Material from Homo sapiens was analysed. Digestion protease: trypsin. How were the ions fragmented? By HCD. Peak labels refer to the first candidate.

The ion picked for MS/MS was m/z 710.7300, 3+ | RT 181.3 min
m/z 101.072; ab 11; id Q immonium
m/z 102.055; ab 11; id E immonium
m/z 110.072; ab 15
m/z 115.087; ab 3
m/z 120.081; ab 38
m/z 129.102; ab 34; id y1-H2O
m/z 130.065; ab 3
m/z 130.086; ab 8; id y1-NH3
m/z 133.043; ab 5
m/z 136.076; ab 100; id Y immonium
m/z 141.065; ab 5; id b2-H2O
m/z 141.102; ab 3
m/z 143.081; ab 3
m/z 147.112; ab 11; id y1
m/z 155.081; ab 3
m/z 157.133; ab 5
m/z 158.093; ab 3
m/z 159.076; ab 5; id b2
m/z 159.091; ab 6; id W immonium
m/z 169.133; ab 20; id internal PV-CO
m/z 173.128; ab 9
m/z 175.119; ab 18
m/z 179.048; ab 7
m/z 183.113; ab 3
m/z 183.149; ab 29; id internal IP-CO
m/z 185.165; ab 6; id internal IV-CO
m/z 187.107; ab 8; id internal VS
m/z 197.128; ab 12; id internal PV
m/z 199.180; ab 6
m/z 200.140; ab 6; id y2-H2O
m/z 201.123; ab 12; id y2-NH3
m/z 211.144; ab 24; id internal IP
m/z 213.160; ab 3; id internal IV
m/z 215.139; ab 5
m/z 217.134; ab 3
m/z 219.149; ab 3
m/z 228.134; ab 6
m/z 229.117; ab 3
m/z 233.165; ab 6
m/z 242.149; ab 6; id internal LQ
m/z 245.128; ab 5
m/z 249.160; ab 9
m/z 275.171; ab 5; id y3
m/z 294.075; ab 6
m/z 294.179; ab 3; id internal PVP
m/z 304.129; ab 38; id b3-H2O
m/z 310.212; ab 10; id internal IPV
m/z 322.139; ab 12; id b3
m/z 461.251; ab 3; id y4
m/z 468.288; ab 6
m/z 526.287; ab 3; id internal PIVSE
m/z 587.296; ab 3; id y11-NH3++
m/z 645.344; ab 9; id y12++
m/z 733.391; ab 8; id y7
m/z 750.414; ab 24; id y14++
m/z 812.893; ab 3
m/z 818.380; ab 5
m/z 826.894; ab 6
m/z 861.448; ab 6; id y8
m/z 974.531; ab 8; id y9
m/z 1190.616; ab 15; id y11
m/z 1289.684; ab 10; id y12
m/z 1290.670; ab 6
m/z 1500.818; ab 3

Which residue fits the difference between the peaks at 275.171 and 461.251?
The separation is 186.080, consistent with tryptophan (W) at residue mass 186.079.

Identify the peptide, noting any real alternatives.
GTYIPVPIVSELQSGKWGAK
Chance of being right: 0.90